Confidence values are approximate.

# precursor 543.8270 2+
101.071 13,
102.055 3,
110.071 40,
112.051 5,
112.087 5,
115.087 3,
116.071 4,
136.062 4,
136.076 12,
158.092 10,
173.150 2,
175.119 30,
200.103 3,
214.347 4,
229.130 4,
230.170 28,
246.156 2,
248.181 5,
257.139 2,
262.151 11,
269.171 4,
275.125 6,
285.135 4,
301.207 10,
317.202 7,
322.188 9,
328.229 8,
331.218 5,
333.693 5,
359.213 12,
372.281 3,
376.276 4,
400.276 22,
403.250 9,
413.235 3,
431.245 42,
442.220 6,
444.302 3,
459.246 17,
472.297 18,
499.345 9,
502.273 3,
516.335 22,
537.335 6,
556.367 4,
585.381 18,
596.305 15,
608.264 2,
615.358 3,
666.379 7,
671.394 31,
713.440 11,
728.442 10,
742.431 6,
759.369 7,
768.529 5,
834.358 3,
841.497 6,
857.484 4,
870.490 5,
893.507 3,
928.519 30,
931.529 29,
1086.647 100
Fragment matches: 101.071 is Q immonium, 102.055 is E immonium, 112.087 is R-NH3 immonium, 158.092 is y1-NH3, 175.119 is y1, 229.130 is y2-NH3, 230.170 is tag ion, 246.156 is y2, 331.218 is a1, 359.213 is b1, 444.302 is a2, 472.297 is b2, 502.273 is y4, 585.381 is b3, 615.358 is y5, 713.440 is b4, 728.442 is y6, 841.497 is b5, 1086.647 is precursor
Match: (+229.16)-ELIQQAR (confidence 50%) or (+229.16)-ELLQQAR (confidence 50%)
Precursor neutral mass: 1085.639 Da

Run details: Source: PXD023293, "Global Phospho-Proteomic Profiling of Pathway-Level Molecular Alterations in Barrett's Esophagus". Sampled organism(s): Homo sapiens. Conditions of this sample: material: esophageal biopsy; multiplexed: Barrett's esophagus, paired adjacent normal and non-Barrett's control biopsies. The protease used was trypsin. Instrument for these spectra: Q Exactive HF-X. The peak lists were processed by MaxQuant, which moves fragments of known charge to their 1+ m/z.